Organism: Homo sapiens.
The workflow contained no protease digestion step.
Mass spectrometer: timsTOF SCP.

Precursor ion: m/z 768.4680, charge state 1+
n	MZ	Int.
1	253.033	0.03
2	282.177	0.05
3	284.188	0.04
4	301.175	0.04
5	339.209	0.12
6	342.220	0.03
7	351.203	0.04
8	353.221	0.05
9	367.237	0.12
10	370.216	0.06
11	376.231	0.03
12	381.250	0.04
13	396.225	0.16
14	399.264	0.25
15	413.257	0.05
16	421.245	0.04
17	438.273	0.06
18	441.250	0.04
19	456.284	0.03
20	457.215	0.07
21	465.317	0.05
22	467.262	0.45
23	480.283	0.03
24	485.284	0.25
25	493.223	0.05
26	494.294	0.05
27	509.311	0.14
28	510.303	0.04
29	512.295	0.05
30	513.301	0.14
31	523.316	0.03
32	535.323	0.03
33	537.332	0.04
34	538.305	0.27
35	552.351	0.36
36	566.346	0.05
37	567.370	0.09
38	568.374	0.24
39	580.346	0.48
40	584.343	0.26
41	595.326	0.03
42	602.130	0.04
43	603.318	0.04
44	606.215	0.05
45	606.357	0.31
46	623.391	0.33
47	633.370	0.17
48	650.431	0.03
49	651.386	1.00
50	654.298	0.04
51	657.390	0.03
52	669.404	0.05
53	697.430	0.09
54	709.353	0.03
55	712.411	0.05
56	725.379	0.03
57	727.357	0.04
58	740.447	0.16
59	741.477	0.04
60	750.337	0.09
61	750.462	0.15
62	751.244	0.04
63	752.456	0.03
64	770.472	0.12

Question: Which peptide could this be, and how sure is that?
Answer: ALAGGPLAV
Estimated confidence: 99%
Next best: none

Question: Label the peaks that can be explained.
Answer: 651.386 (b8), 580.346 (b7), 467.262 (b6), 552.351 (a7), 623.391 (a8), 584.343 (y7), 399.264 (y4), 633.370 (b8-H2O), 750.462 (precursor-H2O), 513.301 (y6), 339.209 (int(GPLA)), 697.430 (y8), 370.216 (b5), 381.250 (y4-H2O), 456.284 (y5), 342.220 (a5)